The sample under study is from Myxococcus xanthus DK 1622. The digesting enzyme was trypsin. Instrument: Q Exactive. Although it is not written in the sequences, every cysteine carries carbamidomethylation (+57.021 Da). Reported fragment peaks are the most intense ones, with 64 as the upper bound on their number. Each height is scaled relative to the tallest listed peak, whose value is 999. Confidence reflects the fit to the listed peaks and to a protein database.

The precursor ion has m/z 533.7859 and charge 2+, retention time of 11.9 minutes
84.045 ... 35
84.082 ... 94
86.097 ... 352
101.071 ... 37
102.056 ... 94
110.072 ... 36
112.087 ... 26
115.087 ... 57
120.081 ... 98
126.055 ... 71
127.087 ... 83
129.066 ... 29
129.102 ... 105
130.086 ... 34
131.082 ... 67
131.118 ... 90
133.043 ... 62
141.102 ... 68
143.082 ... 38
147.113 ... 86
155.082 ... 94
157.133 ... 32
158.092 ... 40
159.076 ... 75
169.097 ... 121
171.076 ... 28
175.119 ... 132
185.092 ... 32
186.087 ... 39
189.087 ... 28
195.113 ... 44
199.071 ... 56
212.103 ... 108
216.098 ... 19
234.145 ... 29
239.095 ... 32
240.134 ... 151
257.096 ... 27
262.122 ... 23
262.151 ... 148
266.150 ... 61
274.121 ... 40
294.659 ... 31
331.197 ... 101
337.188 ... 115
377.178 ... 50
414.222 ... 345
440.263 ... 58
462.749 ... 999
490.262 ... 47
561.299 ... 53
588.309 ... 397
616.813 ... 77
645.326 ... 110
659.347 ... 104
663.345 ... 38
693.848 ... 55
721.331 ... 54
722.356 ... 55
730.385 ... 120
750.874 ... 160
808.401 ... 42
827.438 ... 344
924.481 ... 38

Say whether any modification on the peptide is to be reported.
Negative.

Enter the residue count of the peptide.
12 amino acid residues.

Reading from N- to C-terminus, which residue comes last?
It is arginine (R).

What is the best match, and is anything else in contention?
AAPPAAPASSAR
P(correct): 0.99

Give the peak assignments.
ion	m/z
immonium R-NH3	112.087
a2	115.087
AS-CO internal	131.082
AP-CO internal	141.102
b2	143.082
y1-NH3	158.092
AS internal	159.076
AP internal	169.097
y1	175.119
PP internal	195.113
b3	240.134
APP internal	266.150
y6 2+	294.659
b4	337.188
y9 2+	414.222
y10 2+	462.749
y6	588.309
y7	659.347
y8	730.385
y9	827.438

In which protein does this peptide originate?
SEC-C motif domain protein (MXAN_5551, Q1D0Y3), residues 42 to 53.